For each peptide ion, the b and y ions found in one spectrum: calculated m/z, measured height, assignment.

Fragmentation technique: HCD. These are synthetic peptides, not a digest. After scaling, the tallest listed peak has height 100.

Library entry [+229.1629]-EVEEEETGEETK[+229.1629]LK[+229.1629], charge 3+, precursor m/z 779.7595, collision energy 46
359.213	100 "b1"
376.276	45 "y1"
423.812	4 "y3^2"
458.281	28 "b2"
474.336	5 "y4^2"
489.360	22 "y2"
538.858	3 "y5^2"
587.324	27 "b3"
631.890	2 "y7^2"
682.414	2 "y8^2"
716.366	22 "b4"
845.409	16 "b5"
846.618	3 "y3"
947.665	2 "y4"
974.452	10 "b6"
1075.499	3 "b7"
1076.708	1 "y5"
1132.521	3 "b8"
1261.563	2 "b9"

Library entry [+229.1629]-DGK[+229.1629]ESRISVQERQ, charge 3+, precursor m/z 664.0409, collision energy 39
147.076	42 "y1"
303.178	55 "y2"
345.197	68 "b1"
380.242	5 "b3^2"
402.219	5 "b2"
432.220	5 "y3"
444.763	15 "b4^2"
488.279	26 "b5^2"
551.802	100 "y9^2"
560.279	9 "y4"
566.330	26 "b6^2"
659.347	8 "y5"
666.388	12 "b8^2"
715.922	7 "b9^2"
746.379	38 "y6"
779.951	15 "b10^2"
823.463	60 "y12^2"
844.473	68 "b11^2"
859.463	34 "y7"
888.519	35 "b4"

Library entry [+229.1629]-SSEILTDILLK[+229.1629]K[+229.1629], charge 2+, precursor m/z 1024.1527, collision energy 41
317.202	21 "b1"
376.276	32 "y1"
404.234	17 "b2"
533.277	100 "b3"
644.934	4 "y7^2"
646.361	57 "b4"
701.476	3 "y8^2"
733.534	36 "y2"
758.018	2 "y9^2"
759.445	30 "b5"
836.518	6 "b11^2"
846.618	29 "y3"
860.493	9 "b6"
959.702	24 "y4"
975.520	76 "b7"
1072.786	28 "y5"
1088.604	28 "b8"
1187.813	15 "y6"
1201.688	20 "b9"
1288.860	19 "y7"
1314.772	10 "b10"
1401.944	14 "y8"
1515.029	5 "y9"
1731.103	3 "y11"

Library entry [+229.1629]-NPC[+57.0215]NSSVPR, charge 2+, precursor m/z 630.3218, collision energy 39
175.119	20 "y1"
272.172	33 "y2"
344.213	93 "b1"
371.240	5 "y3"
441.266	4 "b2"
458.272	6 "y4"
458.719	6 "y8^2"
545.304	7 "y5"
601.297	10 "b3"
659.347	11 "y6"
715.339	11 "b4"
802.372	10 "b5"
819.378	8 "y7"
889.404	36 "b6"
916.431	100 "y8"
988.472	24 "b7"

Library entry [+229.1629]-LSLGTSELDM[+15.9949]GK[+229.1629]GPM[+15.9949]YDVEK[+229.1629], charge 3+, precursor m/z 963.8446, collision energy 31
343.254	43 "b1"
376.276	43 "y1"
430.286	29 "b2"
505.318	14 "y2"
543.370	29 "b3"
604.387	71 "y3"
719.414	14 "y4"
799.437	14 "y10^2"
853.974	43 "b12^2"
872.954	71 "y11^2"
882.477	43 "y5"
917.514	29 "b7"
1143.573	29 "b17^2"
1145.625	100 "b9"
1174.082	14 "y17^2"
1183.587	29 "y8"

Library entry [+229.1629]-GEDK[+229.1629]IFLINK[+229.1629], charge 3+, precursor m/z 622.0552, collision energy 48
287.192	13 "b1"
376.276	34 "y1"
416.234	22 "b2"
444.763	32 "b4^2"
490.319	42 "y2"
501.305	27 "b5^2"
531.261	100 "b3"
574.839	32 "b6^2"
603.403	18 "y3"
631.381	11 "b7^2"
667.452	2 "y7^2"
716.487	9 "y4"
863.555	8 "y5"
888.519	6 "b4"
976.639	2 "y6"
1001.603	3 "b5"
1148.672	3 "b6"

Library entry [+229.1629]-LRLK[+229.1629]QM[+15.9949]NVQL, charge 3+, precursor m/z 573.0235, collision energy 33
132.102	62 "y1"
250.181	23 "b2^2"
260.160	77 "y2"
343.254	8 "b1"
359.229	8 "y3"
485.352	31 "b4^2"
549.382	23 "b5^2"
622.899	15 "b6^2"
679.921	85 "b7^2"
687.908	8 "y9^2"
729.455	100 "b8^2"
793.484	46 "b9^2"

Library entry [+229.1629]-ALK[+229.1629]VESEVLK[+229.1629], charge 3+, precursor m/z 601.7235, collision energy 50
301.207	100 "b1"
376.276	62 "y1"
386.278	23 "b3^2"
414.291	51 "b2"
435.812	10 "b4^2"
489.360	37 "y2"
500.334	28 "b5^2"
543.850	18 "b6^2"
588.428	19 "y3"
608.371	20 "b7^2"
657.905	2 "b8^2"
717.471	6 "y4"
771.549	16 "b3"
804.503	11 "y5"
870.618	4 "b4"
933.545	8 "y6"
999.660	8 "b5"
1032.614	12 "y7"
1086.692	4 "b6"
1215.735	7 "b7"

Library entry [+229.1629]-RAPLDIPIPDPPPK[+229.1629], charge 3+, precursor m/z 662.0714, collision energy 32
237.168	2 "y2^2"
285.694	17 "y3^2"
334.221	100 "y4^2"
376.276	5 "y1"
391.740	37 "b5^2"
440.260	11 "y6^2"
448.282	11 "b6^2"
473.328	15 "y2"
496.808	36 "b7^2"
553.350	34 "b8^2"
554.361	3 "b3"
570.381	14 "y3"
601.877	2 "b9^2"
659.384	28 "y10^2"
667.445	44 "b4"
707.916	1 "b11^2"
782.472	7 "b5"
879.514	4 "y6"
895.556	4 "b6"
1105.693	6 "b8"

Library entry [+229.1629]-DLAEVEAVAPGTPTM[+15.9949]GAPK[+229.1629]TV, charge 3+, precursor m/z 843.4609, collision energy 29
337.226	1 "y4^2"
345.197	3 "b1"
458.281	2 "b2"
474.773	3 "y7^2"
525.297	3 "y8^2"
573.823	38 "y9^2"
624.347	7 "y10^2"
652.858	1 "y11^2"
658.361	22 "b4"
673.445	50 "y4"
701.384	100 "y12^2"
736.903	17 "y13^2"
744.482	6 "y5"
757.429	22 "b5"
801.503	17 "y6"
886.472	29 "b6"
948.539	5 "y7"
957.509	52 "b7"
1049.586	4 "y8"
1056.578	42 "b8"
1127.615	67 "b9"
1146.639	27 "y9"
1247.687	3 "y10"
1304.708	3 "y11"
1382.736	3 "b12"
1401.761	22 "y12"
1472.798	3 "y13"

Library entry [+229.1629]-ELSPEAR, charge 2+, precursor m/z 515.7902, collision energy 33
175.119	29 "y1"
246.156	100 "y2"
359.213	20 "b1"
472.251	7 "y4"
472.297	11 "b2"
559.329	48 "b3"
656.382	2 "b4"
672.367	15 "y6"
785.424	62 "b5"
856.461	13 "b6"